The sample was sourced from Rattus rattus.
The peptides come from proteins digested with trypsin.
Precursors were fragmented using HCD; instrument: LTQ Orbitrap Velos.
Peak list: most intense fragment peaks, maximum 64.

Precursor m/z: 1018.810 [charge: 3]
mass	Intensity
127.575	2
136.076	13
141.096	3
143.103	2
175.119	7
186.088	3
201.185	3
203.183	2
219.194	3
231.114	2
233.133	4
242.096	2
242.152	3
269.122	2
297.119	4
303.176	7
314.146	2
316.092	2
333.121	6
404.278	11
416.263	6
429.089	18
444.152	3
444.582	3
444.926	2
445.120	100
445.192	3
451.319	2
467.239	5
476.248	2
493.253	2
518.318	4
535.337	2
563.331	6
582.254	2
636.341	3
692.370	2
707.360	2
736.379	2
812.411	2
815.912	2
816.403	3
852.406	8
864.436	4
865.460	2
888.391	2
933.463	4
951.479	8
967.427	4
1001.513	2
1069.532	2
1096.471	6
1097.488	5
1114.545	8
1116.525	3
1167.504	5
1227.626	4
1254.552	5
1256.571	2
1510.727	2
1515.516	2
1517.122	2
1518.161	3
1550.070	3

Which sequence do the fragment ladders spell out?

The precursor has m/z 1018.810 and charge 3+, which gives a neutral mass of 3053.408 Da.

y ions, from the C-terminus, starting at water plus a proton (19.018):
y1 175.119: +156.101 = R
y2 303.176: +128.057 = Q
y3 416.263: +113.087 = L/I
y4 563.331: +147.068 = F
y5 692.370: +129.039 = E
y6 852.406: +160.036 = C(+57.02)
y7 967.427: +115.021 = D
y8 1096.471: +129.044 = E
y9 1167.504: +71.033 = A
y10 1254.552: +87.048 = S
Difference between MH+ and the last y ion: 1799.86 = a stretch of undetermined residues

The b ions, taken from the N-terminus, build up from a proton (1.007):
b1 404.278: +403.271 = V with the terminal +304.21
b2 518.318: +114.040 = N
b? 736.379: +218.061 = a gap that fits A + M(+15.99), or M + S (order open)
b? 864.436: +128.057 = Q
b? 951.479: +87.043 = S
b? 1114.545: +163.066 = Y
b? 1227.626: +113.081 = L/I

Given the precursor mass, the b ion at 1227.626 and the y ion at 1254.552 break bonds that are 573.24 apart: a stretch of undetermined residues

These steps get as far as (+304.21)-VN[218.061]QSYL[573.24]SAEDC(+57.02)EFLQR, leaving the gaps open. Leu and Ile weigh the same, so both are written L.

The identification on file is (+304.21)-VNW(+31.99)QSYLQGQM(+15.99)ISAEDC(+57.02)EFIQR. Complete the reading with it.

W(+31.99) accounts for the 218.061 gap (calc. 218.069).
QGQM(+15.99)I accounts for the 573.24 gap (calc. 573.258).
Calculated mass 3053.417 Da; observed 3053.408 Da.

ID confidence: very likely
Ion assignments: y1 (175.12), y2 (303.18), y3 (416.26), y4 (563.33), y5 (692.37), y6 (852.41), y7 (967.43), y8 (1096.47), y9 (1167.50), y10 (1254.55), b1 (404.28), b2 (518.32), b3 (736.38), b4 (864.44), b5 (951.48), b6 (1114.55), b7 (1227.63), b5-H2O (933.46), b6-NH3 (1097.49), int. QGQ (314.15), int. GQM(+15.99) (333.12), imm. Y (136.08)